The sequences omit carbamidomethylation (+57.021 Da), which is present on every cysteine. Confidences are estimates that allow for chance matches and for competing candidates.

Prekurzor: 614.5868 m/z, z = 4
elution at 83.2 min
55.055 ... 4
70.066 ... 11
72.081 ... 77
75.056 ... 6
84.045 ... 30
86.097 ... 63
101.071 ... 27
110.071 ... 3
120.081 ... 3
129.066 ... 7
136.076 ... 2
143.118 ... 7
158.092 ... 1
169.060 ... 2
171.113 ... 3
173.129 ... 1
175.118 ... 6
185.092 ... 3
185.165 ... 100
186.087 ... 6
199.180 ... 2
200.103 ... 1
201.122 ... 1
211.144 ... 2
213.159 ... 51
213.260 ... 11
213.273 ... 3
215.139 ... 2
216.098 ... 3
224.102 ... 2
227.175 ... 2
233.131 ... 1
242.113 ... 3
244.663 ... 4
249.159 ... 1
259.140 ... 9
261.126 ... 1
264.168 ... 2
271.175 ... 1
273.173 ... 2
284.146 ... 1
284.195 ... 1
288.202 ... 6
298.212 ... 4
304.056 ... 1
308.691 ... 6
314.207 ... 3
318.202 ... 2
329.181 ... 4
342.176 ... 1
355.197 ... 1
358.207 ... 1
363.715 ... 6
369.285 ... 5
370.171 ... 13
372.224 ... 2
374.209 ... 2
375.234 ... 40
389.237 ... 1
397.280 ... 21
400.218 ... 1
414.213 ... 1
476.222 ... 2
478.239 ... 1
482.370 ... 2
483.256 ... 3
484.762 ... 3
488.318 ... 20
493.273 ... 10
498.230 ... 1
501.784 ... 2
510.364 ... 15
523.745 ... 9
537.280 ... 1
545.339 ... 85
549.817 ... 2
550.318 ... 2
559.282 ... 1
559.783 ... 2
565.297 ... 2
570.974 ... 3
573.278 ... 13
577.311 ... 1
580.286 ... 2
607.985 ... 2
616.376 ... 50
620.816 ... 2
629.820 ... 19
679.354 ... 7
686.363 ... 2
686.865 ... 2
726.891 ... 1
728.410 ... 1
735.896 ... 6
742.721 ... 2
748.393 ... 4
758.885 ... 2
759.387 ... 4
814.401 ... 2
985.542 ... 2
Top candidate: VLTNLAHMGSPHVLPSGQAGLSLR
Reliability: 90%
Modifications: none; Molecular formula: C107H179N33O31S; Precursor mass error: +0.6 ppm; Bonds covered: 11 of 23; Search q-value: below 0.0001; Observed mass: 2454.318 Da
Peak assignments: 70.066 [imm. P]; 72.081 [imm. V]; 84.045 [imm. Q-NH3]; 86.097 [imm. L/I]; 101.071 [imm. Q]; 110.071 [imm. H]; 129.066 [int. AG]; 143.118 [int. GL-CO]; 158.092 [y1-NH3]; 171.113 [int. GL]; 173.129 [int. LS-CO]; 175.118 [y1]; 185.092 [int. SP]; 185.165 [a2]; 186.087 [int. GQ]; 200.103 [int. QA]; 201.122 [int. LS]; 211.144 [int. LP]; 213.159 [b2]; 215.139 [int. LT]; 216.098 [int. TN]; 224.102 [int. GSP-H2O]; 242.113 [int. GSP]; 244.663 [y4++]; 264.168 [y5-H2O++]; 271.175 [y2-NH3]; 273.173 [y5++]; 288.202 [y2]; 308.691 [y6++]; 314.207 [b3]; 329.181 [int. LTN]; 355.197 [int. LPSG]; 358.207 [y3-NH3]; 363.715 [y7-H2O++]; 370.171 [int. PSGQ]; 375.234 [y3]; 400.218 [int. TNLA]; 484.762 [y10-NH3++]; 488.318 [y4]; 493.273 [y10++]; 498.230 [int. PSGQAG]; 545.339 [y5]; 549.817 [y11++]; 550.318 [y11++ isotope]; 616.376 [y6]; 620.816 [b12-H2O++]; 629.820 [b12++]; 679.354 [b13++]; 726.891 [b14-H2O++]; 735.896 [b14++]; 748.393 [y22+++]; 985.542 [y10]

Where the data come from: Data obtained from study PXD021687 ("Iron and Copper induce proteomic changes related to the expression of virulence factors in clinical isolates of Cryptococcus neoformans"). The sample analysed here came from Cryptococcus neoformans VNI. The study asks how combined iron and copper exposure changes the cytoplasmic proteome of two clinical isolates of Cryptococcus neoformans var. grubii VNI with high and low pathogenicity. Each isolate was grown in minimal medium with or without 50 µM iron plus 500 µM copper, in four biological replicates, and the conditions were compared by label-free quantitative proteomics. Digestion was done with trypsin. Which instrument? Q Exactive HF.